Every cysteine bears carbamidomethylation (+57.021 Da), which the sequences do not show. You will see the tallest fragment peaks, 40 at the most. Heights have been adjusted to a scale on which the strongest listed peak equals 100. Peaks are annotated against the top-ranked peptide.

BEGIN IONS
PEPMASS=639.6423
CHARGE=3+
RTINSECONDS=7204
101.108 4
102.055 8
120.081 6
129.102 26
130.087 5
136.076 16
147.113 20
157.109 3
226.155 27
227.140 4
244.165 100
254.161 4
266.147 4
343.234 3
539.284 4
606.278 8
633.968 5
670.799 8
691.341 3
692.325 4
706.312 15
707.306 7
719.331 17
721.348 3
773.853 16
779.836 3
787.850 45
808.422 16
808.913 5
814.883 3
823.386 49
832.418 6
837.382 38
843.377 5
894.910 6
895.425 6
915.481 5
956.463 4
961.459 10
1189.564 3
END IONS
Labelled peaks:
147.113 y1 +K
244.165 y2 +P
343.234 y3 +V
843.377 y7
956.463 y8 +L
254.161 b2 +RP
719.331 b6
832.418 b7 +L
961.459 b8 +E
1189.564 b10 +LD
670.799 b11++ +E(na)
706.312 b12++ +A
787.850 b13++ +Y
837.382 b14++ +V
129.102 y1-H2O
130.087 y1-NH3
226.155 y2-H2O
227.140 y2-NH3
823.386 y14-H2O++
633.968 precursor-NH3+++
101.108 immonium K
102.055 immonium E
120.081 immonium F
136.076 immonium Y
Possible identities: {"RPCFSALELDEAYVPK and a sodium ion in place of a proton (+21.982 Da), position not fixed by the fragments": "90%"}
Precursor neutral mass: 1915.905 Da

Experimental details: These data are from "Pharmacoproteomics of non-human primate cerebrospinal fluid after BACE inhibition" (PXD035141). Origin (species): Macaca mulatta. The sample: material: cerebrospinal fluid. Protease for the digest: trypsin. Tandem mass spectra were obtained on Q Exactive by means of HCD fragmentation.